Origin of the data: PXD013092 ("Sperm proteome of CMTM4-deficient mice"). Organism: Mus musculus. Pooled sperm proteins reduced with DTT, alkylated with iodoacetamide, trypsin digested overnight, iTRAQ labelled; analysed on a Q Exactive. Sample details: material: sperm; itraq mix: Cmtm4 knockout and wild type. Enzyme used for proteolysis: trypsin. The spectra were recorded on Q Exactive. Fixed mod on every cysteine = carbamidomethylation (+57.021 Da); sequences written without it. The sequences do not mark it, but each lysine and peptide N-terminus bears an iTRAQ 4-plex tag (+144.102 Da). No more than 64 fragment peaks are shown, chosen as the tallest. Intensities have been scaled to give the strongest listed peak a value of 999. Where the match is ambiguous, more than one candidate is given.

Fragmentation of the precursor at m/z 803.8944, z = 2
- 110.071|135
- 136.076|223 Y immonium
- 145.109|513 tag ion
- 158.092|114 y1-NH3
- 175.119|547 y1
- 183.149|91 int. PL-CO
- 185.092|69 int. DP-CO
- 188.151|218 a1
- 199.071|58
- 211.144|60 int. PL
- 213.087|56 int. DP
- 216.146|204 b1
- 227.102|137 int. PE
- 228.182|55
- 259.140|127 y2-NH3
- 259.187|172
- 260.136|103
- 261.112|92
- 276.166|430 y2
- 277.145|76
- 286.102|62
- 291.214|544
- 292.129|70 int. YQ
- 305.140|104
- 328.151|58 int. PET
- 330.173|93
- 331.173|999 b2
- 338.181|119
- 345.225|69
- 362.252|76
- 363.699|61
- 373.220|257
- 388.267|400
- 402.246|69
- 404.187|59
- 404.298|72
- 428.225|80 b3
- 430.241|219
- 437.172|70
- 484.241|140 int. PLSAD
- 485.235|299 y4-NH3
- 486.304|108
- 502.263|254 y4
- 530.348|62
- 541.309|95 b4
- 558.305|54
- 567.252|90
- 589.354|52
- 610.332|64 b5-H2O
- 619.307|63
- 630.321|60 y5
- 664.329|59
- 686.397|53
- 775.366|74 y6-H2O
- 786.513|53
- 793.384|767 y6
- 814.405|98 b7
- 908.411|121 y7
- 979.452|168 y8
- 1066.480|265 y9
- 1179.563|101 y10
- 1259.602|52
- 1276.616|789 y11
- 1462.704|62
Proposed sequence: ADPLSADYQPETR, probability 0.99
Calculated mass: 1605.7757 Da; Mass error: -0.9 ppm; Cleavages seen: 11 of 12; Protein: Heparan-alpha-glucosaminide N-acetyltransferase (Hgsnat, Q3UDW8); Position in protein: 242-254; Protein's organism: Mus musculus; Order not shown by the fragments: P10-E11